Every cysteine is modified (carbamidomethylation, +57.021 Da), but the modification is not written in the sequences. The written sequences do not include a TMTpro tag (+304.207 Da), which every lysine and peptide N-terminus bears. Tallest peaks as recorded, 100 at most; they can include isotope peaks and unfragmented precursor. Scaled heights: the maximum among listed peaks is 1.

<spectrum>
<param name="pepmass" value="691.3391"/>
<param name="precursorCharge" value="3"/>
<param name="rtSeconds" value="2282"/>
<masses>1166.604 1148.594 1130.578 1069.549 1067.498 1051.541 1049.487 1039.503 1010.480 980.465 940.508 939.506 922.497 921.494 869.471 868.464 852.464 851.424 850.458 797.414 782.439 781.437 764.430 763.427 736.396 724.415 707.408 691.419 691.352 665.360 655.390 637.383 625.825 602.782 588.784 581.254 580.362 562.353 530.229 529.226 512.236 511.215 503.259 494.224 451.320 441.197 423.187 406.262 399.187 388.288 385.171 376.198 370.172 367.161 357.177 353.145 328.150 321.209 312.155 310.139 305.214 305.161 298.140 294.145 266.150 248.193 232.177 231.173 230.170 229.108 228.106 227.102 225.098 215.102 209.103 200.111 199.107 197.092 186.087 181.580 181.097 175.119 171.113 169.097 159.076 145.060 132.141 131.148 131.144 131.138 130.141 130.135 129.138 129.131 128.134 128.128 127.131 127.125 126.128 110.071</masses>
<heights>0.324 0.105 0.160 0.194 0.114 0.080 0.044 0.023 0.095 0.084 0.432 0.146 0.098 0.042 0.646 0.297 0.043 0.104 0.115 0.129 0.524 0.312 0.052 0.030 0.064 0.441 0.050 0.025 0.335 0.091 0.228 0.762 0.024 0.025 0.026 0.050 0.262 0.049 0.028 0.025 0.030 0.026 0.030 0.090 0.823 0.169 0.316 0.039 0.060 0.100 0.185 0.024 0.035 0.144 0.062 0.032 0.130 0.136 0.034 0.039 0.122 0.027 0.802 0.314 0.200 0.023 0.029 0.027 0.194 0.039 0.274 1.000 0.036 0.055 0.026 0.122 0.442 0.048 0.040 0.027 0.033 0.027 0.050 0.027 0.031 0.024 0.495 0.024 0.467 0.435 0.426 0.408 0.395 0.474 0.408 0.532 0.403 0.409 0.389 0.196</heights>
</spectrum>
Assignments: [(451.320, "y(1)+"), (128.128, "reporter ion"), (132.141, "reporter ion"), (129.131, "reporter ion"), (131.144, "reporter ion"), (131.138, "reporter ion"), (130.141, "reporter ion"), (127.125, "reporter ion"), (128.134, "reporter ion"), (130.135, "reporter ion"), (127.131, "reporter ion"), (129.138, "reporter ion"), (126.128, "reporter ion"), (580.362, "y(2)+"), (110.071, "immonium H"), (797.414, "y(4)+"), (305.214, "tag ion"), (1067.498, "b(7)+"), (851.424, "b(5)+"), (665.360, "b(3)+"), (980.465, "b(6)+"), (736.396, "b(4)+"), (562.353, "y(2)-H2O+"), (1049.487, "b(7)-H2O+"), (406.262, "b(1)+"), (503.259, "y(6)++"), (602.782, "b(8)++"), (131.148, "reporter ion"), (1039.503, "a(7)+")]
Candidate: TCVADESHAGCEK 99%
Molecular formula: C72[13C]14H140N20[15N]4O30S2
Monoisotopic mass: 2070.9960 Da
Error: -0.2 ppm
Cleavages seen: 10 of 12
Protein match: Albumin (ALB, P02769)
Measured neutral mass: 2070.995 Da

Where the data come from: The specimen is from Mus musculus. The protease here was trypsin. Analysis was carried out on Orbitrap Fusion Lumos.